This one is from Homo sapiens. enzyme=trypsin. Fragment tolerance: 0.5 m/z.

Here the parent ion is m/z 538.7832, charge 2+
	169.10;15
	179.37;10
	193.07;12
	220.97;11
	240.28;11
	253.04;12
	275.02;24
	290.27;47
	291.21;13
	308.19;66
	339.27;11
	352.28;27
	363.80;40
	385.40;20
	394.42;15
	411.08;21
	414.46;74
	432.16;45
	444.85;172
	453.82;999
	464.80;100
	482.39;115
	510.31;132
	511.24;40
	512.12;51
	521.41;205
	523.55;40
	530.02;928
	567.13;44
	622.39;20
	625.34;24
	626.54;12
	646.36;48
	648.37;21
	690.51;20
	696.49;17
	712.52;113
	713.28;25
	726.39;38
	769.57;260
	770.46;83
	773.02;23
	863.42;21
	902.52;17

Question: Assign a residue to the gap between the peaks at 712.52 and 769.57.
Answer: The two peaks differ by 57.05; this matches glycine (G), residue mass 57.02.

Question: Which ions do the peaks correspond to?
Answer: 290.27 b3-H2O, 308.19 b3, 411.08 y3, 444.85 y8-H2O²⁺, 453.82 y8²⁺, 482.39 y9²⁺, 510.31 y4, 511.24 y4 M+1, 530.02 precursor-H2O²⁺, 567.13 b6, 625.34 y5, 648.37 b7-H2O, 712.52 y6, 769.57 y7, 770.46 y7 M+1

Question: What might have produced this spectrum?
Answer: LGHGSDVHVR - 99%

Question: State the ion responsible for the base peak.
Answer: At m/z 453.82 the ion is y8²⁺, which denotes the last 8 residues (HGSDVHVR), charge 2+.